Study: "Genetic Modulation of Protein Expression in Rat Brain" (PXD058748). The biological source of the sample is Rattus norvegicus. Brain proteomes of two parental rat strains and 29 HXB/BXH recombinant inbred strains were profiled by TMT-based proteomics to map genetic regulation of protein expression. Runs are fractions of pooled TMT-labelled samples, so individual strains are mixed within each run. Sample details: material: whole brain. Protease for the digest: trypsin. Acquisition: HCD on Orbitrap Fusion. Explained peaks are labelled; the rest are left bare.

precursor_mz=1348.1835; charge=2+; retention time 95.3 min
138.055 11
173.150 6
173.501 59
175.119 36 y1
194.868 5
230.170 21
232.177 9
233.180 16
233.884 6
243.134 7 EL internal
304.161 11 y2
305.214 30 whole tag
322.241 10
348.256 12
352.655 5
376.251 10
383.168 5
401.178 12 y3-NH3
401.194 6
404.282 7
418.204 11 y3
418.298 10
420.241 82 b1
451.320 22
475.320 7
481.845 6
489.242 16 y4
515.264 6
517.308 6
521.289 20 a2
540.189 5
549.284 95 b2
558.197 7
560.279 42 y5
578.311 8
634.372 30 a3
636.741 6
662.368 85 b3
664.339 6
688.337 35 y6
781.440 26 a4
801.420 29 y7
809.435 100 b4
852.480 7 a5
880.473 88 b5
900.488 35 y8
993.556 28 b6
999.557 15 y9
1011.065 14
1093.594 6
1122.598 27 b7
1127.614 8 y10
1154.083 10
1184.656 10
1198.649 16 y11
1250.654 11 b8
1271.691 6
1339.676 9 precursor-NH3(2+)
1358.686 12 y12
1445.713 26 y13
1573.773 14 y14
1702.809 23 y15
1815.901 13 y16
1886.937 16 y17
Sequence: (tmtpro)-DELFALEQSC(cam)AQVVLQAANER
Assignment confidence: 99%
Alternative assignments: none
Modifications: a TMTpro tag on the N-terminus and carbamidomethylation on C10
Elemental formula: C109[13C]7H188N30[15N]2O39S
Theoretical neutral mass: 2694.3608 Da
Share of listed intensity explained: 76%
Bonds covered: 20 of 20
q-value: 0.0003